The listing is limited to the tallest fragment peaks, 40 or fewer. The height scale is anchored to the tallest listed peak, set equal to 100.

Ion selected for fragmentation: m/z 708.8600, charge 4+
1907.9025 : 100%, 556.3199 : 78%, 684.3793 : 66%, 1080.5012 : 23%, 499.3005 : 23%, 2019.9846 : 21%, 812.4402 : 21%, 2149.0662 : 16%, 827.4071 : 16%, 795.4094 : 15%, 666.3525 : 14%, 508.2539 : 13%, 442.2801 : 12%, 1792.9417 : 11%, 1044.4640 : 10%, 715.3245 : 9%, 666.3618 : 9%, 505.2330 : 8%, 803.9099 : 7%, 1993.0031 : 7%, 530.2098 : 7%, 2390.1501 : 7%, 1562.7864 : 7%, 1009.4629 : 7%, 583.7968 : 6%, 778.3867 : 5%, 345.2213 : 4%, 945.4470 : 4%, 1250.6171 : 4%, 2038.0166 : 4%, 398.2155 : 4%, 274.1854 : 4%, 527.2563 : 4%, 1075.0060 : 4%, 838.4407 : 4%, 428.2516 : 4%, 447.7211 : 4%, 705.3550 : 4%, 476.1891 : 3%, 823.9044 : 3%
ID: YTSRPSTTDALGKLDADDLQQGGPAVR (confident, 99%)
Elemental formula: C119H194N36O44; Theoretical neutral mass: 2831.4050 Da; Mass error: +2.1 ppm; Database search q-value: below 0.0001; From protein: Autotransporter protein (CCNA_00290, A0A0H3C5K7); Neutral mass: 2831.411 Da
Marked peaks: 274.1854 y2, 345.2213 y3, 398.2155 y8-NH3²⁺, 428.2516 internal KLDA, 442.2801 y4, 447.7211 b8²⁺, 499.3005 y5, 505.2330 b9²⁺, 508.2539 b4, 556.3199 y6, 684.3793 y7, 795.4094 y8-NH3, 803.9099 b15²⁺, 812.4402 y8, 945.4470 b18-H2O²⁺, 1009.4629 b9, 1080.5012 b10, 1250.6171 b12, 1907.9025 b18, 2149.0662 b20

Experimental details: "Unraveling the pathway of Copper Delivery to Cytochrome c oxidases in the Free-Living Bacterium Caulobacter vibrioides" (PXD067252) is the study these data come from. Source organism: Caulobacter vibrioides NA1000. Sample conditions: strain: NA1000; material: whole cells. Digestion enzyme: trypsin. Note that the instrument was timsTOF Pro.